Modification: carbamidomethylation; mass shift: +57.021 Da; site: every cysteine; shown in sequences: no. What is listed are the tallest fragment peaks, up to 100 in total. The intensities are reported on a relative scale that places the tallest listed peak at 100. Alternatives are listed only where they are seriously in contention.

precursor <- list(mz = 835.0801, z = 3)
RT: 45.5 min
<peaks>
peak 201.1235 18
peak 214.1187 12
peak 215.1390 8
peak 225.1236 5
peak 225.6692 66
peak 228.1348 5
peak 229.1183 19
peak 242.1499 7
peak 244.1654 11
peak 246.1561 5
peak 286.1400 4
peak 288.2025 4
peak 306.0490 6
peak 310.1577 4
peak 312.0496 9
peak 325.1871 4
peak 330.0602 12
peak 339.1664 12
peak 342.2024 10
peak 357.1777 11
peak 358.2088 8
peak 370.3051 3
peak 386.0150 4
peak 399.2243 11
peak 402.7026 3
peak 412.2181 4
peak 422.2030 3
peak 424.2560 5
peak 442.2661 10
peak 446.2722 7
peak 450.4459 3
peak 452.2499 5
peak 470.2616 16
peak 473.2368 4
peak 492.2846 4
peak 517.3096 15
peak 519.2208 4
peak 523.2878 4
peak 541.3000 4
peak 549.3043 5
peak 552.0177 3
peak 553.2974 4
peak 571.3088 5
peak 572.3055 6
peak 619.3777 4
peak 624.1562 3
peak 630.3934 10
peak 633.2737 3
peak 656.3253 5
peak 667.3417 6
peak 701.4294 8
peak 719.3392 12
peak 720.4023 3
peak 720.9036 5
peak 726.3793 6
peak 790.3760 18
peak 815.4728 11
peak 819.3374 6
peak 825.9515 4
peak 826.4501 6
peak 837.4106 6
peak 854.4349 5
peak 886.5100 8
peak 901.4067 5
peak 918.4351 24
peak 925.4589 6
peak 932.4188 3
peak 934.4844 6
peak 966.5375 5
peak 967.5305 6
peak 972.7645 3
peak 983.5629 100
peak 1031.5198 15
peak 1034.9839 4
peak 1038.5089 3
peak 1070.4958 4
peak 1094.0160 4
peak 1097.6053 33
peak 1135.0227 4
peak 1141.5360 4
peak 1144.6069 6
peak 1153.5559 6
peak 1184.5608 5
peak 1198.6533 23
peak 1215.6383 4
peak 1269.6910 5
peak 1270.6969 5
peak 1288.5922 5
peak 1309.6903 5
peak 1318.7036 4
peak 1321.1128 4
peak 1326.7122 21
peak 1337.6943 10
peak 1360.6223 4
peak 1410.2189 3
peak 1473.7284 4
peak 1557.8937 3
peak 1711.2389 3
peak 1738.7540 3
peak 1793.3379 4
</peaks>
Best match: ELNLADSSLSEEALIQAM[+15.9949]VDNPK
Confidence: secure
Modifications: oxidation on M18
Theoretical neutral mass: 2502.2159 Da
Bonds covered: 15 of 22
Neutral mass: 2502.218 Da
Residues whose order the peaks leave open: E1-N3, S7-S10, P22-K23
Ion assignments:
y2	244.1654
y3	358.2088
y4	473.2368
y5	572.3055
y6	719.3392
y7	790.3760
y8	918.4351
y9	1031.5198
y10	1144.6069
y11	1215.6383
y13	1473.7284
b3	357.1777
b4	470.2616
b5	541.3000
b6	656.3253
b12	1288.5922
y7-CH4SO	726.3793
y8-CH4SO	854.4349
y8-NH3	901.4067
b2-H2O	225.1236
b3-H2O	339.1664
b4-H2O	452.2499
b5-H2O	523.2878
b9-H2O	925.4589
b11-H2O	1141.5360
a2	215.1390
a4	442.2661
Likely interfering peptide: DLLGATNPANALAGTLR, 2+, precursor 834.46. Ions: b2 229.1183, y2 288.2025, b3 342.2024, b4 399.2243, y4 446.2722, y5 517.3096, b6 571.3088, y6 630.3934, y7 701.4294, y8 815.4728, y9 886.5100, y10 983.5629, y11 1097.6053, y12 1198.6533, y13 1269.6910, y14 1326.7122

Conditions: enzyme=trypsin. Instrument = Orbitrap Exploris 480; fragmentation = HCD.